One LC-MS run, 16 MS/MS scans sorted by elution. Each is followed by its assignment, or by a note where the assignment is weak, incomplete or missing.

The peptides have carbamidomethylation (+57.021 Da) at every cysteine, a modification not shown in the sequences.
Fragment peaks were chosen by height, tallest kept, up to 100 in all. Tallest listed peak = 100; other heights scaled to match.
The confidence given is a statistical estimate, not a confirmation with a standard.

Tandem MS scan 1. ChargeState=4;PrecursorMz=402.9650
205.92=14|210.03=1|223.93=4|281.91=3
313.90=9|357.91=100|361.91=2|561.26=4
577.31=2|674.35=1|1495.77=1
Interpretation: LAALKEQHGDDRQK [0.60]
Annotated peaks: 1495.77 -> y13

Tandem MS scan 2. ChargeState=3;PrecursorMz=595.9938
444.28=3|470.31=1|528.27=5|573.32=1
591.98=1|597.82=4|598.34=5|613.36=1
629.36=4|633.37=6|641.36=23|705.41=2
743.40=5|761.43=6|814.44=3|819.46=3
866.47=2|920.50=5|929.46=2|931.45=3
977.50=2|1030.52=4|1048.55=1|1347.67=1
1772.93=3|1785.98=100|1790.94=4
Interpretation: LREEIPQTNSETKIK [0.90]
Modified residues: none
Elemental formula: C76H132N22O27
Protein match: DNA-directed RNA polymerase subunit beta' (rpoC, Q3K5Y2)
Species: Pseudomonas fluorescens
Annotated peaks: 705.41 -> y6 | 819.46 -> y7 | 920.50 -> y8 | 1048.55 -> y9 | 573.32 -> y10 2+ | 528.27 -> b4 | 641.36 -> b5 | 866.47 -> b7 | 613.36 -> a5

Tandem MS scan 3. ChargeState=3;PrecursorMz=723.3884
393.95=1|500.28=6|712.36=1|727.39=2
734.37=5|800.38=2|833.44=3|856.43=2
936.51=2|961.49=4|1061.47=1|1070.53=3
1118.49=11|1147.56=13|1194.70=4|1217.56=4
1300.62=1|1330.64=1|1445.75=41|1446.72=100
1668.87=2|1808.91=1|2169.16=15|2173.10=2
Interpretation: ARGVNKVILVGTCGQDPEVR [0.90]
Modified residues: only the fixed ones
Elemental formula: C91H158N30O29S
Annotated peaks: 500.28 -> y4 | 800.38 -> y7 | 1061.47 -> y9 | 1118.49 -> y10 | 1217.56 -> y11 | 1330.64 -> y12 | 1668.87 -> b16
Another precursor seems to contribute: AAGVGEQVSEITER, charge 2, m/z 723.37; its peaks: 712.36 -> b8 | 734.37 -> y6 | 833.44 -> y7 | 961.49 -> y8 | 1147.56 -> y10

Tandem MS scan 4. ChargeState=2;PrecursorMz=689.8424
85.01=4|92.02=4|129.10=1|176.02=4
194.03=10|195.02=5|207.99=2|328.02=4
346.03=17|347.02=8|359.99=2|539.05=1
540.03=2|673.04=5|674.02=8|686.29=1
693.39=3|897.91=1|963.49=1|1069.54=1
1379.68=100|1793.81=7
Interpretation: MREPGDYLIER [0.60]
Annotated peaks: 693.39 -> y5 | 686.29 -> b6

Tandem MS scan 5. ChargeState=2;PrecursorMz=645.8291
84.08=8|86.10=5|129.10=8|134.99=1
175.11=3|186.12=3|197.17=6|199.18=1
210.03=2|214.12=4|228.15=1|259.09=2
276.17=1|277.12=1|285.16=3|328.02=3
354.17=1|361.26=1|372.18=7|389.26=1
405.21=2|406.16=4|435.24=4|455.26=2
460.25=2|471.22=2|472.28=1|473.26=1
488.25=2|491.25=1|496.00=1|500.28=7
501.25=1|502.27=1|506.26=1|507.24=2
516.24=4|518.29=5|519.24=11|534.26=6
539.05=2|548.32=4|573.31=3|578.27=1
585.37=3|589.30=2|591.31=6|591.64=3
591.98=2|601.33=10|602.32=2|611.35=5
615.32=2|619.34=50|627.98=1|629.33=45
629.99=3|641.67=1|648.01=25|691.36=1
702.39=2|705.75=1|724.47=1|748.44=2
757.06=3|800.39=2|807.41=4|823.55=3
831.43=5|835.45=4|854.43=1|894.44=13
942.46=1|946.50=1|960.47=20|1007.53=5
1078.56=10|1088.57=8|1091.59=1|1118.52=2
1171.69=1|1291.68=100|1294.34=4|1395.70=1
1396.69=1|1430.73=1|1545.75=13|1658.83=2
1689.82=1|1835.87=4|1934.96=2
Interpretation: AMKEELEWVR [0.90]
Modified residues: none
Elemental formula: C57H91N15O17S
Annotated peaks: 589.30 -> y4 | 702.39 -> y5 | 831.43 -> y6 | 960.47 -> y7 | 1088.57 -> y8 | 942.46 -> y7-H2O | 86.10 -> L/I immonium

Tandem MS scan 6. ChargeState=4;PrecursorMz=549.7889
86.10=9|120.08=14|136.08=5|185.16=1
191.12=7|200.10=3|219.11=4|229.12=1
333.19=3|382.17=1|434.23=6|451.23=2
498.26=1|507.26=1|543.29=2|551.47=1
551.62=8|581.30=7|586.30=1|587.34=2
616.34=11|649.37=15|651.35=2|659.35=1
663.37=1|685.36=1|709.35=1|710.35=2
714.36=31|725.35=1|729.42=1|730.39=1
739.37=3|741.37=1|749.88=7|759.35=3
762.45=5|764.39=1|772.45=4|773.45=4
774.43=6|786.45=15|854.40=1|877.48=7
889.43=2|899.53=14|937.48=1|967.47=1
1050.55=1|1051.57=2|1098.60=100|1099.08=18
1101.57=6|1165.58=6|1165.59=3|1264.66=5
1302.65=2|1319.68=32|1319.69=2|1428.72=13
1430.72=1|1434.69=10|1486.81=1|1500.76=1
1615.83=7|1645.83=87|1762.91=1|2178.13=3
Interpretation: LEHAVVLDPVRQEEFTASR [0.90]
Modified residues: none
Elemental formula: C96H154N28O31
Annotated peaks: 333.19 -> y3 | 434.23 -> y4 | 581.30 -> y5 | 710.35 -> y6 | 1319.68 -> y11 | 1434.69 -> y12 | 451.23 -> b4 | 649.37 -> b6 | 762.45 -> b7 | 877.48 -> b8 | 1486.81 -> b13 | 1615.83 -> b14 | 1762.91 -> b15 | 1302.65 -> y11-NH3 | 709.35 -> y12-NH3 2+ | 739.37 -> internal-PVRQEE | 86.10 -> L/I immonium | 120.08 -> F immonium

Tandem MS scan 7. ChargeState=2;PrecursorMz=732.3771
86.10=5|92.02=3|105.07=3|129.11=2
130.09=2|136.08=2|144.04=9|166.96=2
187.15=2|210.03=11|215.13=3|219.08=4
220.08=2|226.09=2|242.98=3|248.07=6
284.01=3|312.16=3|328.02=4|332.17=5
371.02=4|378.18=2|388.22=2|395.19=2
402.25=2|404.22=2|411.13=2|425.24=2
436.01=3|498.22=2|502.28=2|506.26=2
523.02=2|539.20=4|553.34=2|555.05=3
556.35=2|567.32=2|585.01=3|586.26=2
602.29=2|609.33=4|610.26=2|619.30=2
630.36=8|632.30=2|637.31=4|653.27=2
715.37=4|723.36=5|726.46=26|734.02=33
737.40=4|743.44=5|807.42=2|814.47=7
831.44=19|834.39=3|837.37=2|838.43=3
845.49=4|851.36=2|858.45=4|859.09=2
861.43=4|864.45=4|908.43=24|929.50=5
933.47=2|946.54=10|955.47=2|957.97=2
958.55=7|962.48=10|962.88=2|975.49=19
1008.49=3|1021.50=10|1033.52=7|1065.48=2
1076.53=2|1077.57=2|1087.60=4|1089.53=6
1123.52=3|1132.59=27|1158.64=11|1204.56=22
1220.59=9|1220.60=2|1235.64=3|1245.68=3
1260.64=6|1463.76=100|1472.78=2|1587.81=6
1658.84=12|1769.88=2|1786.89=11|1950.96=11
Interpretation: M[+15.9949]AIGETITNIAASR [0.45] or M[+15.9949]AIGETLTNIAASR [0.45]
The I/L forms fit the peaks equally well.
Annotated peaks, assuming the first: 404.22 -> y4 | 845.49 -> y8 | 946.54 -> y9 | 1132.59 -> y11 | 1245.68 -> y12 | 219.08 -> b2 | 332.17 -> b3 | 715.37 -> y7-NH3 | 929.50 -> y9-NH3 | 723.36 -> p-H2O 2+ | 1463.76 -> p | 86.10 -> L/I immonium

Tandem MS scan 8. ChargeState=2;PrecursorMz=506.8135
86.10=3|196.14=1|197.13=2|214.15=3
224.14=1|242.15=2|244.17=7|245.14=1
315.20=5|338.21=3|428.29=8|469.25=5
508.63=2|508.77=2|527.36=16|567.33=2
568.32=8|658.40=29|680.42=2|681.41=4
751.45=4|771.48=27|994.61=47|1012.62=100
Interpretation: QLIMVIAPK [0.70] or QLLMVIAPK [0.25]
The I/L forms fit the peaks equally well.
Annotated peaks, assuming the first: 244.17 -> y2 | 315.20 -> y3 | 428.29 -> y4 | 527.36 -> y5 | 658.40 -> y6 | 771.48 -> y7 | 242.15 -> b2 | 224.14 -> b2-H2O | 338.21 -> b3-NH3 | 469.25 -> b4-NH3 | 567.33 -> b5-H2O | 568.32 -> b5-NH3 | 680.42 -> b6-H2O | 681.41 -> b6-NH3 | 751.45 -> b7-H2O | 214.15 -> a2 | 1012.62 -> p | 86.10 -> L/I immonium

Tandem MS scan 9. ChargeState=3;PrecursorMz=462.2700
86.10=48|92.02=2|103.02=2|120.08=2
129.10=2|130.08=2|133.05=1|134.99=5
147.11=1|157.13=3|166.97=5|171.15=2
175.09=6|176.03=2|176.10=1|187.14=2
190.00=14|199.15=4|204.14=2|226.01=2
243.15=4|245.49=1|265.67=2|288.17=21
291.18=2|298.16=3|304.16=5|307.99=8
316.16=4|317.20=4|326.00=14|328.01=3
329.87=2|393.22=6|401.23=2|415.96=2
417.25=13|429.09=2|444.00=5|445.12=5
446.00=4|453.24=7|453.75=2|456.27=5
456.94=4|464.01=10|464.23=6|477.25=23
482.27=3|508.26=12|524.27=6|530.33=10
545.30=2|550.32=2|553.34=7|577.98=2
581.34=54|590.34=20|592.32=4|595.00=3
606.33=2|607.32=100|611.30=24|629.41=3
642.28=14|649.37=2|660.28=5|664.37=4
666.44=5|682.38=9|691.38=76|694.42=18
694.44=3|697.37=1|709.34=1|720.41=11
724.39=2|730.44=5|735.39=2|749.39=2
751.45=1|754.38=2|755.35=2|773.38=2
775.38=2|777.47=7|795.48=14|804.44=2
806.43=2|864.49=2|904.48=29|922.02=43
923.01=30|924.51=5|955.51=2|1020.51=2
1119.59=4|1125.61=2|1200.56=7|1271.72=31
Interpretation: IPRDVLTICLGK [0.99]
Modified residues: only the fixed ones
Elemental formula: C61H109N17O17S
Protein match: dCTP deaminase (dcd, C3K710)
Species: Pseudomonas fluorescens
Annotated peaks: 147.11 -> y1 | 477.25 -> y4 | 590.34 -> y5 | 691.38 -> y6 | 1271.72 -> y11 | 482.27 -> b4 | 581.34 -> b5 | 694.42 -> b6 | 795.48 -> b7 | 129.10 -> y1-H2O | 777.47 -> b7-H2O | 456.27 -> p-H2O 3+ | 682.38 -> internal-PRDVLT | 86.10 -> L/I immonium

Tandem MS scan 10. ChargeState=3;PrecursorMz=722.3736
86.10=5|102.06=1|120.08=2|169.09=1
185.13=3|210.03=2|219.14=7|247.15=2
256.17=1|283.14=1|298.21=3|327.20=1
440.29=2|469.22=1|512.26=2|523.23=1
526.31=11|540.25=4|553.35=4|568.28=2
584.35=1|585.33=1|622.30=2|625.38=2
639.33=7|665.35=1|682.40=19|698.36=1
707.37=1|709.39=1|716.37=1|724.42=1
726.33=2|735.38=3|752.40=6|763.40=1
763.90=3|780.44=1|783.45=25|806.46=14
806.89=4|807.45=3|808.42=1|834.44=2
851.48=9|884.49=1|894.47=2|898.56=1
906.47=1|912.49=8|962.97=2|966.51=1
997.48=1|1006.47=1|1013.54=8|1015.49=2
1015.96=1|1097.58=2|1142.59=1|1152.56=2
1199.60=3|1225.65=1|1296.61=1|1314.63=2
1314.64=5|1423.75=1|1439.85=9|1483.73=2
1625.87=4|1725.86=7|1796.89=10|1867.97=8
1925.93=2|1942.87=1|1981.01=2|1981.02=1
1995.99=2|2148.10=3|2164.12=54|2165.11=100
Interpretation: APANWVLVNGETETGVTLHR isolated at M+1 [0.90]
Modified residues: none
Elemental formula: C95H150N28O30
Annotated peaks: 526.31 -> y4 | 625.38 -> y5 | 682.40 -> y6 | 783.45 -> y7 | 912.49 -> y8 | 1013.54 -> y9 | 1142.59 -> y10 | 1199.60 -> y11 | 763.40 -> y14 2+ | 698.36 -> y19 3+ | 169.09 -> b2 | 540.25 -> b5 | 639.33 -> b6 | 752.40 -> b7 | 851.48 -> b8 | 894.47 -> y8-H2O | 1296.61 -> y12-NH3 | 523.23 -> b5-NH3 | 622.30 -> b6-NH3 | 735.38 -> b7-NH3 | 834.44 -> b8-NH3 | 512.26 -> a5 | 724.42 -> a7 | 716.37 -> p-NH3 3+ | 2164.12 -> p | 283.14 -> internal-PAN | 469.22 -> internal-PANW | 86.10 -> L/I immonium | 102.06 -> E immonium | 763.90 -> y14 2+ 13C | 2165.11 -> p 13C

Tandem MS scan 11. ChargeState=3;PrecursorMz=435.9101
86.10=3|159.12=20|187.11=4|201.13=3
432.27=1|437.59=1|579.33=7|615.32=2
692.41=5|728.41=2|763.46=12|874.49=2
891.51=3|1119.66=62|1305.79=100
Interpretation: SVDLQALFEKR [0.90]
Modified residues: none
Elemental formula: C58H96N16O18
Protein match: N-acetyl-gamma-glutamyl-phosphate reductase (argC, Q3K5W5)
Species: Pseudomonas fluorescens
Annotated peaks: 579.33 -> y4 | 692.41 -> y5 | 763.46 -> y6 | 891.51 -> y7 | 874.49 -> y7-NH3 | 86.10 -> L/I immonium

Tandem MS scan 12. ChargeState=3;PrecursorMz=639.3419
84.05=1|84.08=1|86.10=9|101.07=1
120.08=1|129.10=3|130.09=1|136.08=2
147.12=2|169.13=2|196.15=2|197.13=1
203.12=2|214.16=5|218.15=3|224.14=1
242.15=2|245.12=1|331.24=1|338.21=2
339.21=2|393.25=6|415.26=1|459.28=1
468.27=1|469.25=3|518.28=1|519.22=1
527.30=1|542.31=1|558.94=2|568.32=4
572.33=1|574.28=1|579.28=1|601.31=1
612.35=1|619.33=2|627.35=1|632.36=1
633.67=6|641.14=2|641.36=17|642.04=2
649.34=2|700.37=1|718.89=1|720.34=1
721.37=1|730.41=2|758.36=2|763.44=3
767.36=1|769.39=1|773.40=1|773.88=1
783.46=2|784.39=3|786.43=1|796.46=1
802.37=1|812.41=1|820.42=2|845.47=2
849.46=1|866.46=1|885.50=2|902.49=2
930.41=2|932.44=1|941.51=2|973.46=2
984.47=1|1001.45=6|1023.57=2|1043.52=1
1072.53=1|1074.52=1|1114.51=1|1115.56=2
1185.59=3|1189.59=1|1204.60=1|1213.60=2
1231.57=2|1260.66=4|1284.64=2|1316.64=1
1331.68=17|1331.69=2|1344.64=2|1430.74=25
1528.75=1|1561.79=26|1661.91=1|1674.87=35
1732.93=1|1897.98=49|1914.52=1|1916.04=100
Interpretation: QLLMVAGFDRYYQIAK [0.99]
Modified residues: none
Elemental formula: C89H138N22O23S
Protein match: Aspartate--tRNA(Asp/Asn) ligase (aspS, Q3K7V6)
Species: Pseudomonas fluorescens
Annotated peaks: 218.15 -> y2 | 331.24 -> y3 | 459.28 -> y4 | 941.51 -> y7 | 1331.68 -> y11 | 1430.74 -> y12 | 1561.79 -> y13 | 1674.87 -> y14 | 242.15 -> b2 | 129.10 -> y1-H2O | 1185.59 -> y9-H2O | 224.14 -> b2-H2O | 338.21 -> b3-NH3 | 468.27 -> b4-H2O | 469.25 -> b4-NH3 | 568.32 -> b5-NH3 | 784.39 -> b13-H2O 2+ | 214.16 -> a2 | 633.67 -> p-NH3 3+ | 84.05 -> Q-NH3 immonium | 84.08 -> K-NH3 immonium | 86.10 -> L/I immonium | 120.08 -> F immonium | 136.08 -> Y immonium

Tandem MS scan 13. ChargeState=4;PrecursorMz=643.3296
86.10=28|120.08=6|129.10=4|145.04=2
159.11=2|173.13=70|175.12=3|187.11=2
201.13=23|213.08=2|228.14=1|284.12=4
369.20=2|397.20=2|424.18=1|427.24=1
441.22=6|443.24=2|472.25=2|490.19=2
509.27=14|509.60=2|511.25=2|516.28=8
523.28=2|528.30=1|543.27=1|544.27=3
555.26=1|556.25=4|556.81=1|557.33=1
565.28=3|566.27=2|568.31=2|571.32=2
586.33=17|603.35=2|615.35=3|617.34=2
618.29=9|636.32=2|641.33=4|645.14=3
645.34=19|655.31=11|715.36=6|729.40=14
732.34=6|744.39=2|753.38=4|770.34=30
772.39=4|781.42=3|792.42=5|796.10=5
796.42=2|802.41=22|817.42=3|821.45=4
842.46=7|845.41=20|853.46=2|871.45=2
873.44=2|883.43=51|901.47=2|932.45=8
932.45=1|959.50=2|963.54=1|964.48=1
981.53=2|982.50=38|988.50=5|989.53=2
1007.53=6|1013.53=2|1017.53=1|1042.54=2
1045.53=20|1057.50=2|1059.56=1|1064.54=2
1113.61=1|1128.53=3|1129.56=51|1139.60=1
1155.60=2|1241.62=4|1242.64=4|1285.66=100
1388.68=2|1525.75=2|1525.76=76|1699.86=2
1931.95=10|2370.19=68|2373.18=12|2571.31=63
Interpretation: SLGGIKDM[+15.9949]GGLPDALFVIDVDHER [0.99]
Modified residues: oxidation on M8
Elemental formula: C112H180N30O37S
Protein match: Small ribosomal subunit protein uS2 (rpsB, Q3KHB2)
Species: Pseudomonas fluorescens
Annotated peaks: 175.12 -> y1 | 441.22 -> y3 | 556.25 -> y4 | 655.31 -> y5 | 770.34 -> y6 | 883.43 -> y7 | 982.50 -> y8 | 1129.56 -> y9 | 565.28 -> y9 2+ | 1242.64 -> y10 | 1525.76 -> y13 | 509.27 -> y13 3+ | 2370.19 -> y22 | 201.13 -> b2 | 932.45 -> b10 | 1045.53 -> b11 | 523.28 -> b11 2+ | 964.48 -> y8-H2O | 981.53 -> b11-CH4SO | 173.13 -> a2 | 1017.53 -> a11 | 284.12 -> internal-PDA | 544.27 -> internal-PDALF | 86.10 -> L/I immonium | 120.08 -> F immonium

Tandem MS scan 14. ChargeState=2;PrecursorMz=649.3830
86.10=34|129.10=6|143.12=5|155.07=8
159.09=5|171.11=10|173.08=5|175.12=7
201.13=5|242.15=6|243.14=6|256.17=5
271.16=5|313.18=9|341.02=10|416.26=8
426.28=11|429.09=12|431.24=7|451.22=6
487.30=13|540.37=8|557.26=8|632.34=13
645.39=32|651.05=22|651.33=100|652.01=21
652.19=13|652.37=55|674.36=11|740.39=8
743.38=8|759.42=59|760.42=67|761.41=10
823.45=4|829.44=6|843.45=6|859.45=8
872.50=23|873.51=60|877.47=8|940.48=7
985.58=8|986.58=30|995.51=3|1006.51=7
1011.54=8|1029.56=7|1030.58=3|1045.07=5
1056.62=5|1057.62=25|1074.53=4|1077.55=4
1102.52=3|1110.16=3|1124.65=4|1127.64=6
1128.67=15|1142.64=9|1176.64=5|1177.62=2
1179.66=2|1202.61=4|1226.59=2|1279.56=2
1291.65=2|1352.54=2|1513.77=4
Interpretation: GLAALIDGLWLR [0.98]
Modified residues: none
Elemental formula: C61H100N16O15
Protein match: HTH-type transcriptional regulator BetI (betI, Q3K5H5)
Species: Pseudomonas fluorescens
Annotated peaks: 175.12 -> y1 | 759.42 -> y6 | 872.50 -> y7 | 985.58 -> y8 | 1056.62 -> y9 | 1127.64 -> y10 | 171.11 -> b2 | 242.15 -> b3 | 313.18 -> b4 | 426.28 -> b5 | 86.10 -> L/I immonium | 159.09 -> W immonium

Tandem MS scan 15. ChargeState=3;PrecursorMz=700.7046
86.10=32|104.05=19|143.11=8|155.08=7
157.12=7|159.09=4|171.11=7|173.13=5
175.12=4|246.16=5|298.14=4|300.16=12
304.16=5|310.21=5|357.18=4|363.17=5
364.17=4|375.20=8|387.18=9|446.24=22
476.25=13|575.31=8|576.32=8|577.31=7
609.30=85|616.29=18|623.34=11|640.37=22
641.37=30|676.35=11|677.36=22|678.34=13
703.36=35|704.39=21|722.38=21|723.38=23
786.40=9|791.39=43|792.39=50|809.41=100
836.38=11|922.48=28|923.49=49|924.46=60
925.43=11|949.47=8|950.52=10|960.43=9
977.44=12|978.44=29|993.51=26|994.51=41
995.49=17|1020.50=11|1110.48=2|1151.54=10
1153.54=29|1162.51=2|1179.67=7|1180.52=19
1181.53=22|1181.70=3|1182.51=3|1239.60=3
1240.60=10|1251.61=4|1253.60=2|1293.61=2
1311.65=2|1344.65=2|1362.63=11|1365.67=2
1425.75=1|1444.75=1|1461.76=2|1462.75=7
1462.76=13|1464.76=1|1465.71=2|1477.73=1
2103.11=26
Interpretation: GIELNIPLVSAAMDTVTEAR [0.99]
Modified residues: none
Elemental formula: C90H154N24O31S
Annotated peaks: 175.12 -> y1 | 246.16 -> y2 | 375.20 -> y3 | 476.25 -> y4 | 575.31 -> y5 | 676.35 -> y6 | 791.39 -> y7 | 1151.54 -> y11 | 171.11 -> b2 | 300.16 -> b3 | 640.37 -> b6 | 623.34 -> b6-NH3 | 86.10 -> L/I immonium | 104.05 -> M immonium
Another precursor seems to contribute: QYAPMSIADMALSLYAAER, charge 3, m/z 701.01; its peaks: 304.16 -> y2 | 363.17 -> b3 | 446.24 -> y4 | 609.30 -> y5 | 722.38 -> y6 | 809.41 -> y7 | 977.44 -> b9 | 1239.60 -> y11

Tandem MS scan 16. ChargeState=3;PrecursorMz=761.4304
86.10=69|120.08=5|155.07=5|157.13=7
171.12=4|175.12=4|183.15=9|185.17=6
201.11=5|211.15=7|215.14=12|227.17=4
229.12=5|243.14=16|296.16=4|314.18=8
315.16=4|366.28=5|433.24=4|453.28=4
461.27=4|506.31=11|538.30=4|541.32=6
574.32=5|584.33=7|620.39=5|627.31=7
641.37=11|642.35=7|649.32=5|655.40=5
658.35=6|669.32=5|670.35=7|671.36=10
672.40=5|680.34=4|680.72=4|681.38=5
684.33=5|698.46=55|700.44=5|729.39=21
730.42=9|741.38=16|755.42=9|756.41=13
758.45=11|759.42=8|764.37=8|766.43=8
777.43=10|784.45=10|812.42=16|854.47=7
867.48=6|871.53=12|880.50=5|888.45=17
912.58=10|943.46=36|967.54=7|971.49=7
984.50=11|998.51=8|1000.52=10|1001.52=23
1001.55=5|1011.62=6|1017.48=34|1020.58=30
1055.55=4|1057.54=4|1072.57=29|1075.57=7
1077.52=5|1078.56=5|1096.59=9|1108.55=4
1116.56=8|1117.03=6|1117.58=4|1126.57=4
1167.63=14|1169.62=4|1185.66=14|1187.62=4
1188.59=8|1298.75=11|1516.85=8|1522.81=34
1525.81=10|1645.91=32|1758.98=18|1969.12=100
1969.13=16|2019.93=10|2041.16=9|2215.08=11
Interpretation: ELAPLLEAFLLASGKPQSLER [0.98]
Modified residues: none
Elemental formula: C104H172N26O31
Annotated peaks: 729.39 -> y6 | 1001.55 -> y9 | 1072.57 -> y10 | 1185.66 -> y11 | 1298.75 -> y12 | 1516.85 -> y14 | 1645.91 -> y15 | 1758.98 -> y16 | 1969.12 -> y18 | 1020.58 -> y19 2+ | 243.14 -> b2 | 314.18 -> b3 | 766.43 -> b7 | 984.50 -> y9-NH3 | 1055.55 -> y10-NH3 | 584.33 -> y11-H2O 2+ | 641.37 -> y12-NH3 2+ | 296.16 -> b3-H2O | 215.14 -> a2 | 755.42 -> p-H2O 3+ | 86.10 -> L/I immonium | 120.08 -> F immonium

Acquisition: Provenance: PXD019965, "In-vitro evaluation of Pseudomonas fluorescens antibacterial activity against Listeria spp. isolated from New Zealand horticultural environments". The analysed material came from Pseudomonas fluorescens. Recorded for this sample: material: cells; medium: BHI broth; time: 24 h growth; extract: whole-cell lysate, tryptic digest. enzyme=trypsin. Instrument of acquisition: TripleTOF 6600.